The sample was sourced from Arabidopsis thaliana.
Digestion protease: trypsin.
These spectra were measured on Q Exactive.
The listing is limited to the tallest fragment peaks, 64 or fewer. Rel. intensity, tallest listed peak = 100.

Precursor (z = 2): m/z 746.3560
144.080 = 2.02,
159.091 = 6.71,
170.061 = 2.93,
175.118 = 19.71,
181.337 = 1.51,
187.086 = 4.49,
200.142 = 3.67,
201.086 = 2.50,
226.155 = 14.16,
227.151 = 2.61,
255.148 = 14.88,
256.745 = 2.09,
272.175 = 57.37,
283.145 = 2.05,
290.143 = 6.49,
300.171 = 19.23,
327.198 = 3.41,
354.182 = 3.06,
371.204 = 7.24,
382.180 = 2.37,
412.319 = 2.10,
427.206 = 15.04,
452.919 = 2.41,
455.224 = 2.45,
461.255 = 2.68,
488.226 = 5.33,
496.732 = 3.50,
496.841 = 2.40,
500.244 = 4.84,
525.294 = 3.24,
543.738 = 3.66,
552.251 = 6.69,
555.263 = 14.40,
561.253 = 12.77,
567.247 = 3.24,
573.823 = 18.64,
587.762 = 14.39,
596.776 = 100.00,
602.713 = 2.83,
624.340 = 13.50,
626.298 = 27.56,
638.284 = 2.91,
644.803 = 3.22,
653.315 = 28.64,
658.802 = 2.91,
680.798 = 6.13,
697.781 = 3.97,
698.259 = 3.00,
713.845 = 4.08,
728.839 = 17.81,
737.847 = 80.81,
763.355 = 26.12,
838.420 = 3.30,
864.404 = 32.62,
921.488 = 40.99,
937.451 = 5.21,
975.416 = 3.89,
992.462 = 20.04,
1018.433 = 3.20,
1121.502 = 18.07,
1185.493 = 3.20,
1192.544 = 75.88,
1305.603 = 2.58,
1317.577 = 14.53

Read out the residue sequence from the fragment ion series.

Precursor (2+) at m/z 746.3560: neutral mass 1490.697 Da.

y series from the C-terminal end, starting value H2O + H+ (19.018):
y1 175.118: +156.100 = R
y2 290.143: +115.025 = D
y3 427.206: +137.063 = H
y4 555.263: +128.057 = Q
y5 626.298: +71.035 = A
y6 763.355: +137.057 = H
y7 864.404: +101.049 = T
y8 992.462: +128.058 = Q
y9 1121.502: +129.040 = E
y10 1192.544: +71.042 = A
Step from the final y ion to the whole peptide (MH+): 299.16 = tentatively L/I + W, order unknown

Stepping through the b ions from the N-terminus, beginning from a proton (1.007):
b2 300.171: +299.164 = tentatively L/I + W, order unknown
b3 371.204: +71.033 = A
b4 500.244: +129.040 = E
b(n) 937.451: +437.207 = a gap of unknown composition
b(n) 1317.577: +380.126 = a gap of unknown composition
Step from the final b ion to the whole peptide (MH+ - H2O): 156.12 = R

That gives <299.164>AEQTHAQHDR; these steps do not settle the rest.

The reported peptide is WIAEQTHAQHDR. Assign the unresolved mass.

WI accounts for the 299.164 gap (calc. 299.163).
The peptide's calculated mass is 1490.701 Da.

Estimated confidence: 99%
Interpreted peaks: 159.091 Imm-W, 175.118 y(1), 201.086 int AE, 272.175 a(2), 290.143 y(2), 300.171 b(2), 371.204 b(3), 382.180 y(6)++, 427.206 y(3), 488.226 y(8)-NH3++, 496.732 y(8)++, 500.244 b(4), 552.251 y(9)-H2O++, 555.263 y(4), 561.253 y(9)++, 587.762 y(10)-H2O++, 596.776 y(10)++, 626.298 y(5), 644.803 y(11)-NH3++, 653.315 y(11)++, 737.847 precursor-NH3++, 763.355 y(6), 864.404 y(7), 937.451 b(8), 992.462 y(8), 1121.502 y(9), 1192.544 y(10), 1317.577 b(11)